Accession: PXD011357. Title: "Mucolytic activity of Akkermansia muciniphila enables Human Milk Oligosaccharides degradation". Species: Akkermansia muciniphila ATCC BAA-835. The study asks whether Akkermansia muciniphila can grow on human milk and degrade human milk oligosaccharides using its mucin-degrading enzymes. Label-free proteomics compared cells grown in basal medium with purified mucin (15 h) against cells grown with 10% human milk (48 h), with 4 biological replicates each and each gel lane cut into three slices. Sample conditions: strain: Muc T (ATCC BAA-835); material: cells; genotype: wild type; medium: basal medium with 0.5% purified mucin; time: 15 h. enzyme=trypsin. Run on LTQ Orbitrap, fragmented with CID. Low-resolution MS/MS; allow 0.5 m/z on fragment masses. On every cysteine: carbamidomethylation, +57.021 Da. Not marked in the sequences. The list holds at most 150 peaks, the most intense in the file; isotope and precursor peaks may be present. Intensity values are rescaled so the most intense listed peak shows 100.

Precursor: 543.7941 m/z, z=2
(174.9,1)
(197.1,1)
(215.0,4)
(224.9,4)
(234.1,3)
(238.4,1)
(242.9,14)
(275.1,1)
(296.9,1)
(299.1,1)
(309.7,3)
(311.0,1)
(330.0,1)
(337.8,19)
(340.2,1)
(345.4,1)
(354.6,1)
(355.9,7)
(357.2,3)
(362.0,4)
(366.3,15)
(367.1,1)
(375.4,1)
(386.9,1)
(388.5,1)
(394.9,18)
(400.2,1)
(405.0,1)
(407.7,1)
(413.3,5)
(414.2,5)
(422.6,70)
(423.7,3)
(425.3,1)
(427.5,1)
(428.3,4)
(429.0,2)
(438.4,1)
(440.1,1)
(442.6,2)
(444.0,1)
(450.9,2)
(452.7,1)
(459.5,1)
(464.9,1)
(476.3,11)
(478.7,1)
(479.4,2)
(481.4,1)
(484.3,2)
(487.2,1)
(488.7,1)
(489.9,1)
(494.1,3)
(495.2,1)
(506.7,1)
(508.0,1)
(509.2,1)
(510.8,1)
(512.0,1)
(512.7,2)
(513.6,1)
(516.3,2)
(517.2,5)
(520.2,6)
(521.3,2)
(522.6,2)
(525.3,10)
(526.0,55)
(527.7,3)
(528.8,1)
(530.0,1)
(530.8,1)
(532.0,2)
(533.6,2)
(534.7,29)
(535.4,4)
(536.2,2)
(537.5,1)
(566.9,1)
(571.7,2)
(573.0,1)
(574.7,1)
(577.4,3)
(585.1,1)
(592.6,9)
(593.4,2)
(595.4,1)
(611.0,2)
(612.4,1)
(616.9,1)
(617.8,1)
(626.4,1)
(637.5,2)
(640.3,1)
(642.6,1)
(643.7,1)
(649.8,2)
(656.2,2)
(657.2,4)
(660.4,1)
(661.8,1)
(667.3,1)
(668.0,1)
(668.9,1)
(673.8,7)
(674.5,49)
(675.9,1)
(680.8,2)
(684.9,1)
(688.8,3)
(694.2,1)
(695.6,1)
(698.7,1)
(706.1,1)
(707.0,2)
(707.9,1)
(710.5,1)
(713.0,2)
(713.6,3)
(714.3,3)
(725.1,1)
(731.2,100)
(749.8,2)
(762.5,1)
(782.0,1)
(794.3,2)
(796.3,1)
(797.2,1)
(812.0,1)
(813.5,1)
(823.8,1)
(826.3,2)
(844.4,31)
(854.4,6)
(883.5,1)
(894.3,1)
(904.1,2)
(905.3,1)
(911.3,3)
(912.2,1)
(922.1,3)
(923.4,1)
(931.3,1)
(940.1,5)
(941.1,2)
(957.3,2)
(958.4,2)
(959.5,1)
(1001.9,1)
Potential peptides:
- ELLGPTNSQK (99%)
Elemental formula: C46H79N13O17; Explained intensity: 58%; Taxon: Akkermansia muciniphila; Neutral mass: 1085.574 Da; Order not shown by the fragments: E1-L2, P5-T6, S8-K10
Annotation: 215.0 a2, 224.9 b2-H2O, 242.9 b2, 337.8 y6^2, 362.0 y3, 366.3 y7^2, 394.9 b4-H2O, 413.3 b4, 422.6 y8^2, 476.3 y4, 534.7 prec-H2O^2, 656.2 y6-H2O, 657.2 y6-NH3, 674.5 y6, 731.2 y7, 794.3 b8-H2O, 844.4 y8